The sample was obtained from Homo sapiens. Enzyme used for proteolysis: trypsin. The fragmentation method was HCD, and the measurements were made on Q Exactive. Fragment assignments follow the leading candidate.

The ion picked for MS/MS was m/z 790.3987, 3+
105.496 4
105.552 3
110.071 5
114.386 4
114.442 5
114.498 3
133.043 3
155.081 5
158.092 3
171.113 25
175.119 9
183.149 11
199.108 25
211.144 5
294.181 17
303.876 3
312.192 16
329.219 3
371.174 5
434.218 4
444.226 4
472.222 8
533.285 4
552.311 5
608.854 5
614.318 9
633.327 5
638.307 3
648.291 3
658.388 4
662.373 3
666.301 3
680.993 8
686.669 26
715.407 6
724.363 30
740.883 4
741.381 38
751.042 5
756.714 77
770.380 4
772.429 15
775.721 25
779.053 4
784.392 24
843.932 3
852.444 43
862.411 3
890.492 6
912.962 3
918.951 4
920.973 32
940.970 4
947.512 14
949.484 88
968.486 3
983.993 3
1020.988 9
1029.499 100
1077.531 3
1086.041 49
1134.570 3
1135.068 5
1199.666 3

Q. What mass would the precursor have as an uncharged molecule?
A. 2368.174 Da, found by subtracting 1.00728 from the m/z and multiplying the difference by 3.

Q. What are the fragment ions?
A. 175.119 -> y1+ | 434.218 -> y4+ | 533.285 -> y5+ | 890.492 -> y8+ | 947.512 -> y9+ | 552.311 -> y10++ | 608.854 -> y11++ | 658.388 -> y12++ | 715.407 -> y13++ | 772.429 -> y14++ | 852.444 -> y15++ | 920.973 -> y16++ | 949.484 -> y17++ | 1029.499 -> y18++ | 686.669 -> y18+++ | 1086.041 -> y19++ | 724.363 -> y19+++ | 1134.570 -> y20++ | 756.714 -> y20+++ | 199.108 -> b2+ | 312.192 -> b3+ | 472.222 -> b4+ | 666.301 -> b6+ | 862.411 -> b15++ | 918.951 -> b16++ | 968.486 -> b17++ | 158.092 -> y1-NH3+ | 1199.666 -> y11-NH3+ | 843.932 -> y15-NH3++ | 940.970 -> y17-NH3++ | 1020.988 -> y18-NH3++ | 1077.531 -> y19-NH3++ | 294.181 -> b3-H2O+ | 648.291 -> b6-H2O+ | 171.113 -> a2+ | 444.226 -> a4+ | 638.307 -> a6+ | 784.392 -> precursor-H2O+++ | 155.081 -> int(GP) | 183.149 -> int(PL-CO) | 211.144 -> int(PL) | 371.174 -> int(PLC[+57.0215]) | 110.071 -> imm. H | 133.043 -> imm. C(cam) | 1135.068 -> y20++ isotope

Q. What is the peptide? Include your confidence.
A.
#1 TPLC[+57.0215]GHC[+57.0215]NNVIRGPFLVAMGR (confidence 0.99)